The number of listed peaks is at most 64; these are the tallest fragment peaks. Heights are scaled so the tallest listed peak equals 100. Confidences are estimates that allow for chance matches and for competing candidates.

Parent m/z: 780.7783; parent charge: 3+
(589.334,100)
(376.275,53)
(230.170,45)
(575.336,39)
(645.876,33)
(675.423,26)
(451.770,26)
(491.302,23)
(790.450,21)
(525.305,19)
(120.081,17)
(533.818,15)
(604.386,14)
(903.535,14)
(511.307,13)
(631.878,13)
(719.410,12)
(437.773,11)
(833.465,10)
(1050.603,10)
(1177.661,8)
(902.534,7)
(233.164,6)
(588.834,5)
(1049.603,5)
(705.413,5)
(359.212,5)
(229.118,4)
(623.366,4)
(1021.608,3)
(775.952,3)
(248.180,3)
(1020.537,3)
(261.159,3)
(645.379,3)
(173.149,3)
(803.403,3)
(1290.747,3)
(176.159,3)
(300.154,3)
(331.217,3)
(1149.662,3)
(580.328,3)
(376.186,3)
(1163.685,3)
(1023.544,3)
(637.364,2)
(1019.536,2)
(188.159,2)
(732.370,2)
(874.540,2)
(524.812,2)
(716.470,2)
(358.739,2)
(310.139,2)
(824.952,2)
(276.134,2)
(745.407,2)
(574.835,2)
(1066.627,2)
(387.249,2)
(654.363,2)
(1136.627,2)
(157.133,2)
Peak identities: 589.334 = b6^2+, 376.275 = y1, 230.170 = cleaved tag, 645.876 = b7^2+, 675.423 = y4, 451.770 = b4^2+, 491.302 = y2, 790.450 = y5, 525.305 = b5^2+, 120.081 = immonium F, 604.386 = y3, 903.535 = y6, 719.410 = b8^2+, 833.465 = b10^2+, 1050.603 = y7, 1177.661 = b6, 902.534 = b4, 233.164 = internal-LF-CO, 1049.603 = b5, 359.212 = b1, 229.118 = internal-LD, 1021.608 = a5, 775.952 = b9^2+, 261.159 = internal-LF, 1290.747 = b7, 300.154 = internal-LDA, 331.217 = a1, 1149.662 = a6, 580.328 = b6-H2O^2+, 376.186 = internal-FLD, 1163.685 = y8, 637.364 = b7-NH3^2+, 874.540 = a4, 716.470 = b2, 358.739 = b2^2+, 824.952 = b10-NH3^2+, 276.134 = internal-FQ, 387.249 = b3^2+
Top candidate: (+229.16)-EK(+229.16)GEFQLFLDALDK(+229.16) (confidence 0.99)
Modifications: a TMT 6/10/11-plex tag on the N-terminus, a TMT 6/10/11-plex tag on K2 and a TMT 6/10/11-plex tag on K14
Formula: C100[13C]12H177N20[15N]3O30
Theoretical neutral mass: 2339.3345 Da
Precursor error: -9.2 ppm
Bonds covered: 13 of 13
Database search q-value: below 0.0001
Observed mass: 2339.313 Da
Order not shown by the fragments: none

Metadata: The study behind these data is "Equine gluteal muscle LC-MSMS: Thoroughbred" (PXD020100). Material from Equus caballus was analysed. Sample details: strain: Thoroughbred; material: gluteus medius muscle; mixed groups: 5 RER-susceptible and 5 control horses in one TMT11 multiplex. Peptides were generated by digestion with trypsin. Spectra were acquired on Q Exactive HF.